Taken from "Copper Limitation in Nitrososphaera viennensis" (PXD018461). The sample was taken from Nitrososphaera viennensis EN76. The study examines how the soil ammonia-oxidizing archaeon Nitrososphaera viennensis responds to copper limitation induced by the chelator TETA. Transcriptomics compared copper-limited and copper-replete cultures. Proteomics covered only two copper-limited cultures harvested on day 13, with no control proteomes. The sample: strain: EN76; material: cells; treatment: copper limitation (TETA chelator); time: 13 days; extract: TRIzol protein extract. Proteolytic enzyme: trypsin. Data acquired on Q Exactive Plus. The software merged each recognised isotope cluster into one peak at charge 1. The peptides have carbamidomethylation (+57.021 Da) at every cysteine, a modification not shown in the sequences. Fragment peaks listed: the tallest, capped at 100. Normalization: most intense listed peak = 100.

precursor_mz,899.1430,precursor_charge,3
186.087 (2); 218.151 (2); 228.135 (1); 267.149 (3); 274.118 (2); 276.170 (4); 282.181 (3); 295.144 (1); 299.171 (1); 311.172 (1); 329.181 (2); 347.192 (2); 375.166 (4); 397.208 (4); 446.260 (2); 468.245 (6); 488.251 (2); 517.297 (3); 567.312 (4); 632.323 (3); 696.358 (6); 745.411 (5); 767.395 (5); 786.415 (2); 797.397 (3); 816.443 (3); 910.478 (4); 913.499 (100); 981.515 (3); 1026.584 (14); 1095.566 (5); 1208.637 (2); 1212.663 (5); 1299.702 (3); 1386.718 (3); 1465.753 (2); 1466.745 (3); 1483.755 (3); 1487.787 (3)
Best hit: FFKPNYIANLTSSWIPALDAVEAK (very strong)
Theoretical neutral mass: 2694.4057 Da
Bonds covered: 18 of 23
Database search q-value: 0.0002
Protein's organism: Nitrososphaera viennensis
Precursor neutral mass: 2694.407 Da
Assignments:
* 218.151 = y2
* 347.192 = y3
* 446.260 = y4
* 517.297 = y5
* 632.323 = y6
* 745.411 = y7
* 816.443 = y8
* 913.499 = y9
* 1026.584 = y10
* 1212.663 = y11
* 1299.702 = y12
* 1386.718 = y13
* 1487.787 = y14
* 295.144 = b2
* 797.397 = b6
* 910.478 = b7
* 981.515 = b8
* 1095.566 = b9
* 1208.637 = b10
* 1483.755 = b13
* 329.181 = y3-H2O
* 1465.753 = b13-H2O
* 1466.745 = b13-NH3
* 267.149 = a2
* 186.087 = AN internal
* 228.135 = NL internal
* 274.118 = SW internal
* 276.170 = FK internal
* 282.181 = IPA internal
* 299.171 = IAN internal
* 375.166 = PNY internal
* 397.208 = PALD internal
* 468.245 = PALDA internal
* 488.251 = PNYI internal
* 567.312 = PALDAV internal